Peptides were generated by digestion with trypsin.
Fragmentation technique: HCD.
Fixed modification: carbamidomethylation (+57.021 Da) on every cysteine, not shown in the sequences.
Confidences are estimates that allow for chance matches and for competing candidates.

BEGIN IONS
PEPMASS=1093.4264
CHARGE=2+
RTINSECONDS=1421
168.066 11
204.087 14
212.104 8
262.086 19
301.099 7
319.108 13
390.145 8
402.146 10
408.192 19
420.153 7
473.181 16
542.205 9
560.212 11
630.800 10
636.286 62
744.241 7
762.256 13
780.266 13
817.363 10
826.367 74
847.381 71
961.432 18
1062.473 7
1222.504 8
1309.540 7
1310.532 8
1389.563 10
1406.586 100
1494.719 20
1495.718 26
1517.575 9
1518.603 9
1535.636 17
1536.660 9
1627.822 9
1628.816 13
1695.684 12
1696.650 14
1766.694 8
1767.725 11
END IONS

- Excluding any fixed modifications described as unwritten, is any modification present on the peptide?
  Modifications to report: none.

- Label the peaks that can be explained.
  212.104: NP internal; 262.086: b2; 301.099: b3-H2O; 319.108: b3; 390.145: CGTA internal; 402.146: b4-H2O; 408.192: y3; 420.153: b4; 473.181: b5-H2O; 560.212: PSCTN internal; 636.286: y5; 762.256: b7-H2O; 780.266: b7; 847.381: y7; 961.432: y8; 1062.473: y9; 1222.504: y10; 1309.540: y11; 1310.532: y11 iso1; 1389.563: y12-NH3; 1406.586: y12; 1518.603: y13-NH3; 1535.636: y13; 1766.694: y15

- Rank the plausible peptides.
  TCGTACEPSCTNPNPMCTK, near certain, 99%

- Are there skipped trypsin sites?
  No.

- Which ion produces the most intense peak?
  m/z 1406.586 is labelled y12, which refers to the last 12 residues (PSCTNPNPMCTK), charge 1+.

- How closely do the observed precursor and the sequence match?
  The m/z should be 1093.4256 in theory, so the error is +0.7 ppm.